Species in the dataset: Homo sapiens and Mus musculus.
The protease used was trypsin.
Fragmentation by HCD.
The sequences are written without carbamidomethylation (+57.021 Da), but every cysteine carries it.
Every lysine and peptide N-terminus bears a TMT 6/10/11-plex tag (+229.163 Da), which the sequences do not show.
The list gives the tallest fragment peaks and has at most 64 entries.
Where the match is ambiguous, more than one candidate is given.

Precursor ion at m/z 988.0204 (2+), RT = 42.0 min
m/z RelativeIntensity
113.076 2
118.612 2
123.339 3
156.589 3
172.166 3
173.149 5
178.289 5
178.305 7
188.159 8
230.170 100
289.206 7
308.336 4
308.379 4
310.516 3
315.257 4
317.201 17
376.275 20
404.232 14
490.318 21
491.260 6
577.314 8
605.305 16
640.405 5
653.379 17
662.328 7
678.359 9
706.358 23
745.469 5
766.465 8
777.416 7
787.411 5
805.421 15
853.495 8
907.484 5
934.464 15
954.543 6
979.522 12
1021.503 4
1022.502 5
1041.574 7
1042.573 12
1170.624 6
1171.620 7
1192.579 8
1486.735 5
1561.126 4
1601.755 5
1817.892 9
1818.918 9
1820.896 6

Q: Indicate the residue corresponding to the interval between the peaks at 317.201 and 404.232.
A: The difference is 87.031, which corresponds to serine (S), residue mass 87.032.

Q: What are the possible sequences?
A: SSSNTVESTSLYNK
Probability correct: 0.99

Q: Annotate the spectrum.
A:
  230.170 cleaved tag
  706.358 b5
  490.318 y2
  376.275 y1
  653.379 y3
  317.201 b1
  605.305 b4
  934.464 b7
  805.421 b6
  404.232 b2
  678.359 a5
  577.314 a4
  766.465 y4
  853.495 y5
  1041.574 y7
  289.206 a1
  1171.620 y8 13C
  491.260 b3
  954.543 y6
  1170.624 y8
  787.411 b6-H2O
  1022.502 b8 13C
  1021.503 b8